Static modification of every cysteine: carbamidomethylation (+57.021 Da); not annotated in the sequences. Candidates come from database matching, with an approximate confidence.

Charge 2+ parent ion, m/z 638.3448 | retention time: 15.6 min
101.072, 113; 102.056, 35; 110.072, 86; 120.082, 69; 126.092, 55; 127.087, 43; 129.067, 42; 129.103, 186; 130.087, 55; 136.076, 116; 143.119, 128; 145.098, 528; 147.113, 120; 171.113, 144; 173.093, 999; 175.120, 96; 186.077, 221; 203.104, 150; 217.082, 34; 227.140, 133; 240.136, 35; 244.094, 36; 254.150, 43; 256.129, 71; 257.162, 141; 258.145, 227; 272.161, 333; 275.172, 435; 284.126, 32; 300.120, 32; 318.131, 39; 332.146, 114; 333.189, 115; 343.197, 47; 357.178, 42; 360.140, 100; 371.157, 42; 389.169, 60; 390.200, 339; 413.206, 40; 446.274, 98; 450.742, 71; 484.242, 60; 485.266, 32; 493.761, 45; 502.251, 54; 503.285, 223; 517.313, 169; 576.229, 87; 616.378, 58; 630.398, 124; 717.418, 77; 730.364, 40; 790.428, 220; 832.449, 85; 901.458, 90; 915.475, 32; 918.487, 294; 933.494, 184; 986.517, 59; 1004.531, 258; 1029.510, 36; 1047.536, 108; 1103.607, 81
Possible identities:
1) TAVATDTILN(+0.98)QK (0.99)
Formula: C54H94N14O21; Precursor mass error: +2.5 ppm; Matched intensity: 63%; Bonds covered: 10 of 11; Measured neutral mass: 1274.675 Da; Residues the ladder does not order: T1-A2
Marked peaks: {"b2": 173.09, "a2": 145.10, "y2": 275.17, "y3": 390.20, "b3": 272.16, "y9": 1004.53, "y2-NH3": 258.15, "y4": 503.29, "y1-H2O": 129.10, "y8": 933.49, "internal-AV": 171.11, "y2-H2O": 257.16, "internal-AV-CO": 143.12, "y1": 147.11, "Q immonium": 101.07, "y7": 832.45, "y10": 1103.61, "y6": 717.42, "internal-ATDT": 389.17, "y9-H2O": 986.52, "y5": 616.38, "y1-NH3": 130.09, "b4": 343.20, "y9-H2O++": 493.76, "b3-H2O": 254.15, "internal-LN(+0.98)Q": 357.18, "internal-TDT": 318.13, "internal-N(+0.98)Q": 244.09, "internal-TD": 217.08, "y8-H2O": 915.48, "internal-TDT-H2O": 300.12}

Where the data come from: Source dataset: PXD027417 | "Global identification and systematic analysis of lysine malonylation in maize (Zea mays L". This one is from Zea mays. Experimental condition: strain: Qingnong-11; material: young leaves; time: four-leaf stage; setting: greenhouse, 25 °C; extract: anti-malonyllysine antibody enrichment of tryptic peptides. Digested with trypsin. Fragmentation by HCD; spectra measured on Q Exactive Plus.